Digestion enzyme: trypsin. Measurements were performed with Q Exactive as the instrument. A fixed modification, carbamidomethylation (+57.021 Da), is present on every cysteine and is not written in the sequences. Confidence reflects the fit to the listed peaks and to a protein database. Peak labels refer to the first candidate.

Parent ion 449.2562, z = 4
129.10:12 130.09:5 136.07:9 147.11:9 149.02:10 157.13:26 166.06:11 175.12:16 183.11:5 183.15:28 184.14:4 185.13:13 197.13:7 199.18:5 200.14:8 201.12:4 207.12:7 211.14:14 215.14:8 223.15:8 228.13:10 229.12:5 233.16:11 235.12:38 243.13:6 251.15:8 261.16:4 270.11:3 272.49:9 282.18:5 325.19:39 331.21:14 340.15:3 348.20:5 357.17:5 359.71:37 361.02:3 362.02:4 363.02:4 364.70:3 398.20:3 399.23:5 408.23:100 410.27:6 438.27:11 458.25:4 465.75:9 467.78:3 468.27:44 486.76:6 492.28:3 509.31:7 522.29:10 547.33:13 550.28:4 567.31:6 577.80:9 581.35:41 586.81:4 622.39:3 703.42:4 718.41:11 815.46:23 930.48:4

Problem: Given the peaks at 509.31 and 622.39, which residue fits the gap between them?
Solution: The gap amounts to 113.08; the matching residue is leucine or isoleucine (L/I) at residue mass 113.08.

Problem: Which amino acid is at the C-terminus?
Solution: R, arginine.

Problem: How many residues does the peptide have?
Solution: Its length is 16 residues.

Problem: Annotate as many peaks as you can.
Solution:
y1+ +R: 175.12
y3+ +GV: 331.21
y4+ +H: 468.27
y5+ +I: 581.35
y6+ +H: 718.41
y6++: 359.71
y7+ +P: 815.46
y7++: 408.23
y7+++: 272.49
y8+ +D: 930.48
y8++: 465.75
y9++ +I: 522.29
y10++ +E: 586.81
b2+ +LA: 185.13
b3+ +P: 282.18
b5+ +LN: 509.31
b6+ +L: 622.39
y10-H2O++: 577.80
b5-NH3+: 492.28
a2+: 157.13
int. PL-CO: 183.15
int. LN-CO: 200.14
int. ID-CO: 201.12
int. PH-CO: 207.12
int. PL: 211.14
int. LE-CO: 215.14
int. HI-CO: 223.15
int. LN: 228.13
int. ID: 229.12
int. PH: 235.12
int. LE: 243.13
int. HI: 251.15
int. PLN: 325.19
int. PHI: 348.20
int. NLE: 357.17
int. PLNL: 438.27
int. PLNLE: 567.31

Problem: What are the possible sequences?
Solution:
1) LAPLNLEIDPHIHGVR (prob. 0.99)